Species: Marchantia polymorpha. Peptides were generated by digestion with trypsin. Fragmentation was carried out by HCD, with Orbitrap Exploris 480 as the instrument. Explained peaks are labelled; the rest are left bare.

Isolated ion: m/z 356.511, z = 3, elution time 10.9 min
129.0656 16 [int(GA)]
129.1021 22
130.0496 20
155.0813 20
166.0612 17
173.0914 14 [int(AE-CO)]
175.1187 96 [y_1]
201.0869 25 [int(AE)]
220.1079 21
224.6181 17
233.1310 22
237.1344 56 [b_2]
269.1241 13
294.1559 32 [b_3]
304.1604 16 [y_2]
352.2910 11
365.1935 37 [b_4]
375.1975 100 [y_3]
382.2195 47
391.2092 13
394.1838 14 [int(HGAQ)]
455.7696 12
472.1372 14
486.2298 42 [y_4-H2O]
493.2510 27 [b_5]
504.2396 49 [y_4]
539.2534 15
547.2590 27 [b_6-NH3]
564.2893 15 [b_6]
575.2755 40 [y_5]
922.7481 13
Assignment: VHGAQAEAER (confidence 99%)
Chemical formula: C43H70N16O16; Calculated monoisotopic mass: 1066.5156 Da; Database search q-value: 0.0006; Neutral mass: 1066.511 Da; Stretches of unproven order: V1-H2